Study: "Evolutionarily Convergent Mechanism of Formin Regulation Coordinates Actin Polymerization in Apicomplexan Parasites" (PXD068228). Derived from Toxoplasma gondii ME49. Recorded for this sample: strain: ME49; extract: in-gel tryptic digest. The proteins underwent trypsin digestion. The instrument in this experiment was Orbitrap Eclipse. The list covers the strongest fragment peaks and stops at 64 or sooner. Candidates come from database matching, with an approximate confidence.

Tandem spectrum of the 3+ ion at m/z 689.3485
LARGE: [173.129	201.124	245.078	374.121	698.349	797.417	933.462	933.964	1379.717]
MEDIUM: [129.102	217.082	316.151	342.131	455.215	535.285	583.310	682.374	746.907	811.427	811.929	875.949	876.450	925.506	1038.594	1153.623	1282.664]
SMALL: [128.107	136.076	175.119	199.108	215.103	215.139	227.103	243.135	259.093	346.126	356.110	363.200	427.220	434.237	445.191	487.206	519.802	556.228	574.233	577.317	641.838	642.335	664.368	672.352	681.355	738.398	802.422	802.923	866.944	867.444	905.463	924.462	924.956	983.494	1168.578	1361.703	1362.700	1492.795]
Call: TVDEELPEDLKVYTASTR (secure, 99%)
Modified residues: none | Chemical formula: C89H144N22O34 | Error: +1.0 ppm | Backbone bonds with an ion: 15 of 17 | Protein's organism: Toxoplasma gondii
Explained peaks:
y1 175.119
y3 363.200
y4 434.237
y5 535.285
y6 698.349
y7 797.417
y8 925.506
y9 1038.594
y9++ 519.802
y10 1153.623
y10++ 577.317
y11 1282.664
y11++ 641.838
y12 1379.717
y13 1492.795
y13++ 746.907
y14++ 811.427
y15++ 875.949
y16++ 933.462
b2 201.124
b3 316.151
b4 445.191
b5 574.233
y12-H2O 1361.703
y12-NH3 1362.700
y12-H2O++ 681.355
y13-NH3++ 738.398
y14-H2O++ 802.422
y15-H2O++ 866.944
y15-NH3++ 867.444
y16-H2O++ 924.462
y16-NH3++ 924.956
b5-H2O 556.228
a2 173.129
internal PE-CO 199.108
internal VD 215.103
internal EL-CO 215.139
internal DE-CO 217.082
internal PE 227.103
internal EL 243.135
internal DE 245.078
internal EE 259.093
internal PED 342.131
internal DEE-H2O 356.110
internal DEE 374.121
internal LPED 455.215
internal DEEL 487.206
internal PEDLK 583.310
internal PEDLKV 682.374
imm. Y 136.076
y11++ 13C 642.335
y14-H2O++ 13C 802.923
y14++ 13C 811.929
y15++ 13C 876.450
y16++ 13C 933.964